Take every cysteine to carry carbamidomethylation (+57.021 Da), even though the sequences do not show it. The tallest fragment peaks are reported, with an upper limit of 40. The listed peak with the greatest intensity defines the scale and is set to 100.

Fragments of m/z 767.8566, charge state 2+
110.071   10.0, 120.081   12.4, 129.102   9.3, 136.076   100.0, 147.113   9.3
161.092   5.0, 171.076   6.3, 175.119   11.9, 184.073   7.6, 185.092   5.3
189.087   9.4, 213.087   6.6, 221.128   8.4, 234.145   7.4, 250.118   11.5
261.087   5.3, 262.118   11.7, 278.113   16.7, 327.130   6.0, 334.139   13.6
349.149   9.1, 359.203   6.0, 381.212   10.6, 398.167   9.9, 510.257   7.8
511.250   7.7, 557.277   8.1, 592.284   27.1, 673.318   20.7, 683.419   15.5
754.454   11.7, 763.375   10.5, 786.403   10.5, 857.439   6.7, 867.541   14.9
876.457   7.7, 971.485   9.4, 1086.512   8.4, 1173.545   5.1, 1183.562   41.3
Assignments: 147.113 -> y(1) | 234.145 -> y(2) | 381.212 -> y(3) | 510.257 -> y(4) | 673.318 -> y(5) | 786.403 -> y(6) | 857.439 -> y(7) | 971.485 -> y(8) | 1086.512 -> y(9) | 1183.562 -> y(10) | 592.284 -> y(10) 2+ | 189.087 -> b(2) | 129.102 -> y(1)-H2O | 171.076 -> b(2)-H2O | 334.139 -> b(3)-H2O | 161.092 -> a(2) | 185.092 -> internal PD-CO | 213.087 -> internal PD | 327.130 -> internal PDN | 398.167 -> internal PDNA | 511.250 -> internal PDNAI | 120.081 -> F immonium | 136.076 -> Y immonium
Ranking:
1) TSYPDNAIYEFSK (prob. 0.99)
Mods: none
Elemental formula: C70H99N15O24
Mass error: -0.1 ppm
Share of listed intensity explained: 67%
Bond coverage: 11 of 12
Taxon: Phaffia rhodozyma
Precursor neutral mass: 1533.699 Da
Cleavage: one end was not made by the enzyme

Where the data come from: The sample comes from Phaffia rhodozyma. Recorded for this sample: strain: CBS 6938; material: cells; time: 12 h culture; extract: K-ε-GG ubiquitin remnant peptide enrichment. Proteins were subjected to digestion with trypsin. Spectra were acquired by HCD fragmentation; the instrument was Q Exactive HF-X.